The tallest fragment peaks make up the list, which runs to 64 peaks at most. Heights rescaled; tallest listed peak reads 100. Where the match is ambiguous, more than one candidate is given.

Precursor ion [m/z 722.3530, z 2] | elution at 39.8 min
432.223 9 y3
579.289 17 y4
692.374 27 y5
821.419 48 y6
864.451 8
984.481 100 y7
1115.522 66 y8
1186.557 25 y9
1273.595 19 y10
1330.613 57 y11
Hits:
#1 IGSAMYELFQER (prob. 99%)
Modifications: none
Theoretical neutral mass: 1442.6864 Da
Protein: Succinate--CoA ligase [ADP-forming] subunit alpha-1, mitochondrial (At5g08300, P68209)
Location: 331-342
Residues the ladder does not order: Q10-R12

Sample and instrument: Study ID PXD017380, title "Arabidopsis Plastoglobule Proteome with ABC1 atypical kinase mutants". The biological material was derived from Arabidopsis thaliana. Sample conditions: strain: Col-0; time: 2.5 weeks growth; medium: soil, 16 hour photoperiod. The peptides come from proteins digested with trypsin. Source instrument: Q Exactive.